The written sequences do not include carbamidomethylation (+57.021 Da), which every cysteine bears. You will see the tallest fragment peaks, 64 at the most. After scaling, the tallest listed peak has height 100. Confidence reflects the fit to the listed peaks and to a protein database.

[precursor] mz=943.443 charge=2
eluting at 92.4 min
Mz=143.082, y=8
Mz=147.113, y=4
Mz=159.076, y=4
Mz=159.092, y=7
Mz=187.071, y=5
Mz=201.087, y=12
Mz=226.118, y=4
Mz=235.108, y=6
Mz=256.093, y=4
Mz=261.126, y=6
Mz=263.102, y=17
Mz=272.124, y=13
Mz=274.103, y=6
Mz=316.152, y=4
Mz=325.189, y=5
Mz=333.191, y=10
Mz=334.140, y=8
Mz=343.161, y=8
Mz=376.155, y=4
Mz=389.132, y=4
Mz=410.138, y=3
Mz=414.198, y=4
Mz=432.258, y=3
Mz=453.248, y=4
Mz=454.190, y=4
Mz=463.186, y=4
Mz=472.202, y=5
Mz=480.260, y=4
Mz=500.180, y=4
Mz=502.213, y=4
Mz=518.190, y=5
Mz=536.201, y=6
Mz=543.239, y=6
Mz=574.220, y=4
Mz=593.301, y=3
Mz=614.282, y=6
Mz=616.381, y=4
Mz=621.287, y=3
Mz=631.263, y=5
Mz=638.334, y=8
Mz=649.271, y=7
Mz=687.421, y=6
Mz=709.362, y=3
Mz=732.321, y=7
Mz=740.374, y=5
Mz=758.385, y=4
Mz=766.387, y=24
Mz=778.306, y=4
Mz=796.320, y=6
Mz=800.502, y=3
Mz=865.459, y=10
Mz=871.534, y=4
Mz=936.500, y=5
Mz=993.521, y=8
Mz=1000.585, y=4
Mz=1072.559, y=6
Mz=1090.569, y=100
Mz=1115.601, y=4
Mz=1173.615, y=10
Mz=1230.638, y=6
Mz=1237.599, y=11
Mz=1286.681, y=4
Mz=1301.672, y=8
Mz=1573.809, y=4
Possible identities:
1. FDASDLM[Oxidation]PGAVGAGTFWK, probability 99%
Modified residues: oxidation on M7 | Chemical formula: C86H124N20O26S | Cleavages seen: 14 of 17 | Observed mass: 1884.871 Da | Order taken from the database: F1-D2, S4-D5, G14-T15
Peak assignments:
- y1, 147.113
- int AS, 159.076
- imm W, 159.092
- int DA, 187.071
- int PGA, 226.118
- a2, 235.108
- int DAS-H2O, 256.093
- int LM[Oxidation], 261.126
- b2, 263.102
- int DAS, 274.103
- int SDL, 316.152
- int PGAV, 325.189
- y2, 333.191
- b3, 334.140
- int DLM[Oxidation], 376.155
- int DASD, 389.132
- int PGAVGA, 453.248
- int SDLM[Oxidation], 463.186
- y3, 480.260
- b5-H2O, 518.190
- b5, 536.201
- a6, 621.287
- b6-H2O, 631.263
- y5, 638.334
- b6, 649.271
- y6, 709.362
- b7-CH4SO, 732.321
- y7, 766.387
- b7-H2O, 778.306
- b7, 796.320
- y8, 865.459
- y9, 936.500
- y10, 993.521
- y11-H2O, 1072.559
- y11, 1090.569
- y12, 1237.599
- y13-CH4SO, 1286.681

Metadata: The material is from Microbacterium sp. Proteolysis: trypsin. The peptides were measured on Q Exactive HF.